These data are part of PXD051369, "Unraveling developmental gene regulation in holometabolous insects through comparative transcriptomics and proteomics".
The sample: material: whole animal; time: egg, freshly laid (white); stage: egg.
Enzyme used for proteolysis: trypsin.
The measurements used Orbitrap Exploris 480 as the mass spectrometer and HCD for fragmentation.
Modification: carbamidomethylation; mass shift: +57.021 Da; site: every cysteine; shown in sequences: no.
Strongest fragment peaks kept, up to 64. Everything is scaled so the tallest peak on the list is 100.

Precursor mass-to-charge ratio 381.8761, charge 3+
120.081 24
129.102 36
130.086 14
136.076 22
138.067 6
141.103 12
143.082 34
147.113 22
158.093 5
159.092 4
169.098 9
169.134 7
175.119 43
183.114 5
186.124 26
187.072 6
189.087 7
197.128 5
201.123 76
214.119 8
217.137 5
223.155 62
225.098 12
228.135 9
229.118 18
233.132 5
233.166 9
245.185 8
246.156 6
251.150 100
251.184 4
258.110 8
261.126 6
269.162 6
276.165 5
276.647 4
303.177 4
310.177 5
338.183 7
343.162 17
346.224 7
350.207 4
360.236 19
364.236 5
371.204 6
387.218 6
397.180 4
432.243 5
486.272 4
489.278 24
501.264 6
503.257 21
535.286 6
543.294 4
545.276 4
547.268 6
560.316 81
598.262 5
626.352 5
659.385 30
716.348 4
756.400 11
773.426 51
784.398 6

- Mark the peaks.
  175.119	y1
360.236	y3
489.278	y4
560.316	y5
659.385	y6
773.426	y7
387.218	y7(2+)
143.082	b2
258.110	b3
158.093	y1-NH3
543.294	y5-NH3
756.400	y7-NH3
343.162	internal DIN

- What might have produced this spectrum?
  AADINVAEGKR (confident, 99%)

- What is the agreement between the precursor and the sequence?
  Calculated m/z 381.8754 implies an error of +1.8 ppm.

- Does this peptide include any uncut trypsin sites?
  1: after K10.

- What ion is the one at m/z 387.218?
  Peak at m/z 387.218, assigned y7(2+): the last 7 residues (NVAEGKR), charge 2+.

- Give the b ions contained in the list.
  b2 and b3.